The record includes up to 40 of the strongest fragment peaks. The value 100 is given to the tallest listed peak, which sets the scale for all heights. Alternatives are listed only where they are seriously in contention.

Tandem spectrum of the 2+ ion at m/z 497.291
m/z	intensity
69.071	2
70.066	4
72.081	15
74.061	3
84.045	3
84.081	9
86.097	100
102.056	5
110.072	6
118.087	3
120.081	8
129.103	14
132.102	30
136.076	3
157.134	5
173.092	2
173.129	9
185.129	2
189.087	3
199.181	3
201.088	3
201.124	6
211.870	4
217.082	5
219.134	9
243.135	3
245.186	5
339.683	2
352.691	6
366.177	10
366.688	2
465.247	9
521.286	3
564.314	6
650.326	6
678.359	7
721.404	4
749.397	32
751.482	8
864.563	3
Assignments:
y1 +L	132.102
y2 +I	245.186
b3 +VEH	366.177
b4 +V	465.247
b5 +V	564.314
b6 +N	678.359
b6^2	339.683
b7 +A	749.397
b7-NH3^2	366.688
a2	201.124
a7	721.404
int AI-CO	157.134
int AI	185.129
immonium V	72.081
immonium E-H2O	84.045
immonium L/I	86.097
immonium E	102.056
immonium H	110.072
Proposed peptide: VEHVVNAIL
How sure: almost certain, 99%
Modifications: none; Formula: C45H76N12O13; Cleavages seen: 6 of 8; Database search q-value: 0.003; Protein: L-xylulose reductase (DCXR, Q7Z4W1); Position in protein: 212-220

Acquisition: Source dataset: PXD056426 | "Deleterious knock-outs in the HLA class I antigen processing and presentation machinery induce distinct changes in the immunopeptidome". Material from Homo sapiens was analysed. Sample details: strain: HAP1; material: cultured cells; extract: HLA class I immunopeptides (W6/32 immunoprecipitation). The peptides went into the measurement without being digested by a protease. The spectra come from Q Exactive HF, and fragmentation was by HCD.